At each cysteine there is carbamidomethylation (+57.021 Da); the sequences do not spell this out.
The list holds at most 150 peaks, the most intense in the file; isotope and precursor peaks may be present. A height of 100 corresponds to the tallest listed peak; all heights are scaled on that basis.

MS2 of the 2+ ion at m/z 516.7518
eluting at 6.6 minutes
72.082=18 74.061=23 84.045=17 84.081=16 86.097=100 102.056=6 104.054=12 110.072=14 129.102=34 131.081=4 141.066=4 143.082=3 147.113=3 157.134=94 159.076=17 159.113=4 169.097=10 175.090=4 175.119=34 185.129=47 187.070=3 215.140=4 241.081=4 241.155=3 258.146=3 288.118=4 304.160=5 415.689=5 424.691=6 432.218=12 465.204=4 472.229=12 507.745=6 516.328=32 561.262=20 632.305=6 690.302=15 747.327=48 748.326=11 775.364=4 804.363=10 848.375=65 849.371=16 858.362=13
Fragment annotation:
* 175.119 = y1
* 304.160 = y2
* 432.218 = y3
* 561.262 = y4
* 690.302 = y5
* 747.327 = y6
* 848.375 = y7
* 424.691 = y7++
* 185.129 = b2
* 415.689 = y7-H2O++
* 472.229 = y8-H2O++
* 157.134 = a2
* 507.745 = precursor-H2O++
* 131.081 = int. TG-CO
* 141.066 = int. TG-H2O
* 159.076 = int. TG
* 187.070 = int. GE
* 215.140 = int. LT
* 288.118 = int. TGE
* 74.061 = imm T
* 84.045 = imm E-H2O
* 86.097 = imm L/I
* 102.056 = imm E
* 748.326 = y6 13C
* 849.371 = y7 13C
Proposed peptides: {"ALTGEEQER": "99%"}
Theoretical neutral mass: 1031.4884 Da | Error: +0.7 ppm | Explained intensity: 75% | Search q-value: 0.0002 | Source protein: Alpha-2-macroglobulin (MXAN_2417, Q1D9N6) | Taxon: Myxococcus xanthus | Measured neutral mass: 1031.489 Da | Order not fixed by the main ion series: A1-L2

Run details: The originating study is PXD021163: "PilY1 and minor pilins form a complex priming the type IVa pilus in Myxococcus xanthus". organism=Myxococcus xanthus DK 1622. Experimental condition: strain: DK1622 derivative. Cleavage enzyme: trypsin. Instrument of acquisition: Q Exactive.